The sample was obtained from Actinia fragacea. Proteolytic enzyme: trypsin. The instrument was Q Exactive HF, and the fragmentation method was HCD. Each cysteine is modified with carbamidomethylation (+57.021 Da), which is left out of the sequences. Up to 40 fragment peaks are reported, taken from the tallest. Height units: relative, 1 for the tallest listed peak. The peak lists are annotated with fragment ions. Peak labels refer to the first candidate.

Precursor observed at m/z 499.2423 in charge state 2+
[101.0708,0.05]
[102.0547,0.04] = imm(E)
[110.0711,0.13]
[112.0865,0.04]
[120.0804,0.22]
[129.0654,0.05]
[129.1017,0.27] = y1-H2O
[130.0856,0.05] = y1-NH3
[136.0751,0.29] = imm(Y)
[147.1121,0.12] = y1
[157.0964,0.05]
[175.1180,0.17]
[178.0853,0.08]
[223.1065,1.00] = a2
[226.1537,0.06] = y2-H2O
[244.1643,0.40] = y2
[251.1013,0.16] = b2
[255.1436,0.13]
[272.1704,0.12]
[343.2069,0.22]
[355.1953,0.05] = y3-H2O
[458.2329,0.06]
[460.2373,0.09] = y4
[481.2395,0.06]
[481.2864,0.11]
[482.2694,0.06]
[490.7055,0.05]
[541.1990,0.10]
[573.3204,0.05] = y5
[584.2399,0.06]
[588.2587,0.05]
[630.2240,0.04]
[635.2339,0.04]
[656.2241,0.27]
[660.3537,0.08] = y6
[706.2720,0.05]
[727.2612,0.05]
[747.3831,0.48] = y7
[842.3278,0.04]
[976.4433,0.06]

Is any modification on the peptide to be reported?
The answer is no.

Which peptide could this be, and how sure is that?
SYSSISEPK
Estimated probability: 0.99
Lower-ranked matches: none

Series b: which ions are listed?
b2.

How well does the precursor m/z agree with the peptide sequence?
We calculate m/z 499.2455, so the error is -6.4 ppm.

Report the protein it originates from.
Uncharacterized protein LOC116305672 (LOC116305672, A0A6P8IWP5, Actinia tenebrosa), residues 239 to 247.